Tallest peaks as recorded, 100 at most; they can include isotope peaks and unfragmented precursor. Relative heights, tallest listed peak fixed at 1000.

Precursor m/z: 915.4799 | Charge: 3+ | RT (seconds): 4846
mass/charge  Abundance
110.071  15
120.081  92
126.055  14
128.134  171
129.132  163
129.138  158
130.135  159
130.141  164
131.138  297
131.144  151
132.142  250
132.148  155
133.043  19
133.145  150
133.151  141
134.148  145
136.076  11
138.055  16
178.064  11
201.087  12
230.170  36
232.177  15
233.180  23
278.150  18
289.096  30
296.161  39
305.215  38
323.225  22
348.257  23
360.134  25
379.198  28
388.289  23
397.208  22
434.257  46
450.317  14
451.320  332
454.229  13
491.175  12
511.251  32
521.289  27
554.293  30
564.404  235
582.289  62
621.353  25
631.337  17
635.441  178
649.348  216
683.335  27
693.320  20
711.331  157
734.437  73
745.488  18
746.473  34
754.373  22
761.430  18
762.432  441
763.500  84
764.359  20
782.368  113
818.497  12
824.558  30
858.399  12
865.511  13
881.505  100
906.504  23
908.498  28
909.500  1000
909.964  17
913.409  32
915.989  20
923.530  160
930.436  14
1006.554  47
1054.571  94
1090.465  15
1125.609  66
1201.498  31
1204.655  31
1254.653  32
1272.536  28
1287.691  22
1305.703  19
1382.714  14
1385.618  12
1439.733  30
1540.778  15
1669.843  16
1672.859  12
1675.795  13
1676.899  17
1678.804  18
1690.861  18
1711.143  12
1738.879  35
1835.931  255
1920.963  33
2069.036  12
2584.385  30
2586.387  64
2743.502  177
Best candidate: [TMTpro]-ESQIFPPTTGGAEAMC[Carbamidomethyl]QALK[TMTpro]
P(correct): 99%
Other contenders: none close
Mods: a TMTpro tag on the N-terminus, carbamidomethylation on C16 and a TMTpro tag on K20; Intensity explained: 82%; Backbone bonds with an ion: 17 of 19; Protein match: Cytosolic Fe-S cluster assembly factor NUBP1 (Nubp1, Q5I0L4); Protein positions: 241-260; Species: Rattus norvegicus; Measured neutral mass: 2743.418 Da; Order taken from the database: P7-T8, G11-A12
Ion assignments: 909.500: b5, 762.432: b4, 451.320: y1, 131.138: reporter ion, 1835.931: y15, 132.142: reporter ion, 564.404: y2, 649.348: b3, 635.441: y3, 128.134: reporter ion, 130.141: reporter ion, 129.132: reporter ion, 923.530: y5, 130.135: reporter ion, 129.138: reporter ion, 132.148: reporter ion, 131.144: reporter ion, 133.145: reporter ion, 134.148: reporter ion, 133.151: reporter ion, 881.505: a5, 1054.571: y6, 120.081: immonium F, 763.500: y4, 734.437: a4, 1125.609: y7, 1006.554: b6, 434.257: b1, 296.161: int. PPT, 305.215: tag ion, 1738.879: y14, 746.473: y4-17, 1254.653: y8, 511.251: int. PPTTGG, 1204.655: b8, 1439.733: y11, 289.096: int. C[Carbamidomethyl]Q, 521.289: b2, 621.353: a3, 360.134: int. C[Carbamidomethyl]QA, 906.504: y5-17, 1287.691: b9-18, 397.208: int. PPTT, 1305.703: b9, 133.043: immonium C(cam), 278.150: int. PPT-18, 745.488: y4-18, 1690.861: b14, 909.964: y15-17^2, 631.337: b3-18, 1540.778: y12, 1382.714: y10, 454.229: int. PPTTG, 1672.859: b14-18, 201.087: int. AE, 491.175: int. AMC[Carbamidomethyl]Q

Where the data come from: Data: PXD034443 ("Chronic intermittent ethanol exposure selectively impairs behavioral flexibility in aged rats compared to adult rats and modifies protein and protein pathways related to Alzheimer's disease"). Source organism: Rattus norvegicus. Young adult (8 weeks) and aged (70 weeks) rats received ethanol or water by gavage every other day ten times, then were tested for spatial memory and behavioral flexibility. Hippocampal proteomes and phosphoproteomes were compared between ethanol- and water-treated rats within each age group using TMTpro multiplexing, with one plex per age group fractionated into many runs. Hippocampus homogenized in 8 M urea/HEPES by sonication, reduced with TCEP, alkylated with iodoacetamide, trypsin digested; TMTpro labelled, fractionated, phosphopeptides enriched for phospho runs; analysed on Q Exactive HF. Experimental condition: material: hippocampus; time: aged (70 weeks old at start); tmt mix: ethanol gavage and water gavage rats; fraction: 2. Digestion enzyme: trypsin. Data acquired on Q Exactive HF.